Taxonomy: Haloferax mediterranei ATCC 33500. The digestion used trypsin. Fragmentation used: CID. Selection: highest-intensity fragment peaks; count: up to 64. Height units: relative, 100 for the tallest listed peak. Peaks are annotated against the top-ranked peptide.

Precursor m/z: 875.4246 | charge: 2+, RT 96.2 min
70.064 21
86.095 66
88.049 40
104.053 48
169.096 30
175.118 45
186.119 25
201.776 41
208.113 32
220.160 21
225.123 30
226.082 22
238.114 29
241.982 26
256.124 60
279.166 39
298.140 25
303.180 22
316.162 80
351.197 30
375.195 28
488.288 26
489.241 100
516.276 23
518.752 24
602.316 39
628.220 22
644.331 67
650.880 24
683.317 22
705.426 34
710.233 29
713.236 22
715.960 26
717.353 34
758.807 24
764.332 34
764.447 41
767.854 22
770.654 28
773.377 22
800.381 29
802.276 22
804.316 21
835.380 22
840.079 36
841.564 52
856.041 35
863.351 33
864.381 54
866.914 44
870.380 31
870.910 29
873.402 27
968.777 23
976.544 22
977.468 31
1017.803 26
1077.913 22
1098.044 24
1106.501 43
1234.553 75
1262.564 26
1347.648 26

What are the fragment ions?
70.06,imm P
86.10,imm L/I
104.05,imm M
175.12,y1
238.11,b3-H2O
256.12,b3
303.18,y2
316.16,internal-PAF
489.24,y4
516.28,b5
602.32,y5
644.33,b6
717.35,y6
773.38,b7
800.38,y7-CH4SO
864.38,y7
866.91,prec-NH3++
977.47,y8
1106.50,y9
1234.55,y10
1347.65,y11

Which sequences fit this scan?
#1 SPAFLQELM(ox)DLGEQR: 0.99

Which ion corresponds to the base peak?
The identity of the m/z 489.241 peak is y4: the last 4 residues (GEQR), charge 1+.

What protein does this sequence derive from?
Patatin (rssA, I3RBH0), residues 299 to 313.

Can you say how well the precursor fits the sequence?
Compared with the calculated m/z (875.4274), the error amounts to -3.2 ppm.

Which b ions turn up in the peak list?
b3, b5, b6 and b7.